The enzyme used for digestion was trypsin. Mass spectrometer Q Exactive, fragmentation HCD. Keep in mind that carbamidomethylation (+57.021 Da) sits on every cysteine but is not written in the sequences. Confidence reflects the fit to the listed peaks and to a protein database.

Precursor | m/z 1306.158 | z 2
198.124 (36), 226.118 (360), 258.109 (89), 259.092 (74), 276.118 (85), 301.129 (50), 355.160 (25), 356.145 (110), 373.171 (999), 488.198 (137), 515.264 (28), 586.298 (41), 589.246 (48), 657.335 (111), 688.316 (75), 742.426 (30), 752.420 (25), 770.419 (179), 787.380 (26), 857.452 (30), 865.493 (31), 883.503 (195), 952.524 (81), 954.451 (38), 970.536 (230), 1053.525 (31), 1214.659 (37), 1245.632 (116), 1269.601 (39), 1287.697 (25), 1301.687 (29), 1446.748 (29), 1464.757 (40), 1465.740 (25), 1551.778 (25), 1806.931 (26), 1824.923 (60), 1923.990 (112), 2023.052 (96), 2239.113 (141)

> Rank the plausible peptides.
HYTIAALLSPFSYSTTAVVTDPQE
Estimated confidence: 90%
Next best: none

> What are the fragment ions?
- 276.118: y2
- 373.171: y3
- 488.198: y4
- 589.246: y5
- 688.316: y6
- 787.380: y7
- 301.129: b2
- 515.264: b4
- 586.298: b5
- 657.335: b6
- 770.419: b7
- 883.503: b8
- 970.536: b9
- 1214.659: b11
- 1301.687: b12
- 1464.757: b13
- 1551.778: b14
- 1824.923: b17
- 1923.990: b18
- 2023.052: b19
- 2239.113: b21
- 258.109: y2-18
- 259.092: y2-17
- 355.160: y3-18
- 356.145: y3-17
- 865.493: b8-18
- 952.524: b9-18
- 1446.748: b13-18
- 742.426: a7
- 198.124: int(PQ-28)
- 226.118: int(PQ)

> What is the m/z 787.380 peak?
The signal at m/z 787.380 is annotated y7: the last 7 residues (VVTDPQE), charge 1+.

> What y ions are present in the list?
y2, y3, y4, y5, y6 and y7.

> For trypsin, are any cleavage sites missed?
There are none.